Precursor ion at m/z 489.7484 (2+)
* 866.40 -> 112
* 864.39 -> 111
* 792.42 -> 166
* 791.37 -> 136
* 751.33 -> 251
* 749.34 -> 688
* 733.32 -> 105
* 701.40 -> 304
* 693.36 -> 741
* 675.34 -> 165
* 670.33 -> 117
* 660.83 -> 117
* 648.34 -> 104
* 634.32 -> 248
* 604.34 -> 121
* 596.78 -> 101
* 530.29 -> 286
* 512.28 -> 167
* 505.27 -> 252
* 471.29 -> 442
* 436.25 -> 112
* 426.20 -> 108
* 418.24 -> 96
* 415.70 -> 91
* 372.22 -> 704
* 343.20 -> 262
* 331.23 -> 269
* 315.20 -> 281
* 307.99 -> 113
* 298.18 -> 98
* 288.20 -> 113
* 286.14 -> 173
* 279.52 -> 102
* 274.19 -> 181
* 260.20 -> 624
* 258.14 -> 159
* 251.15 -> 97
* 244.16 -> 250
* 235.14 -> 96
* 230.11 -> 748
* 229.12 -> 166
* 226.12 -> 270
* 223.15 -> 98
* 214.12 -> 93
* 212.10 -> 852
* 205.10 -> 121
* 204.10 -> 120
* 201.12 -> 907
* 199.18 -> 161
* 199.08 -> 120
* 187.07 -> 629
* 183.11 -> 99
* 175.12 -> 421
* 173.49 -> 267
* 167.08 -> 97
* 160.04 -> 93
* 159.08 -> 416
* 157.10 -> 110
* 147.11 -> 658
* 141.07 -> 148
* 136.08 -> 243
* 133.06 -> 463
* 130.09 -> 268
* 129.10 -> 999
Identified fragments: y1 +K at 147.11 | y3 +PQ at 372.22 | y5 +GT at 530.29 | y6 +Y at 693.36 | y7 +V at 792.42 | b2 +DA at 187.07 | b3 +V at 286.14 | y1-H2O at 129.10 | y1-NH3 at 130.09 | y5-H2O at 512.28 | y6-H2O at 675.34 | a2 at 159.08 | a3 at 258.14 | imm. Y at 136.08
Proposed sequence: DAVYGTPQK, almost certain, 99%
Modifications: none | Elemental formula: C43H67N11O15 | Calculated monoisotopic mass: 977.4818 Da | Mass error: +0.4 ppm | Explained intensity: 34% | Bond coverage: 5 of 8 | Precursor neutral mass: 977.482 Da

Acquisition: The specimen is from Mus musculus. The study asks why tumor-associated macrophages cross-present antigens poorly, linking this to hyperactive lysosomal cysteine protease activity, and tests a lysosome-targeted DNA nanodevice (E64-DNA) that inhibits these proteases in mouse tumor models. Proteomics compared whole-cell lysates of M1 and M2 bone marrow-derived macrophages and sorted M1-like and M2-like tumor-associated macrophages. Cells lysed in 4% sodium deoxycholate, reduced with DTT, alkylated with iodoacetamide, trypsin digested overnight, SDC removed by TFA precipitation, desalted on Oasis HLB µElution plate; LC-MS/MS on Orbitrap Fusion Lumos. Protease for the digest: trypsin. Mass spectrometer Orbitrap Fusion Lumos, fragmentation HCD.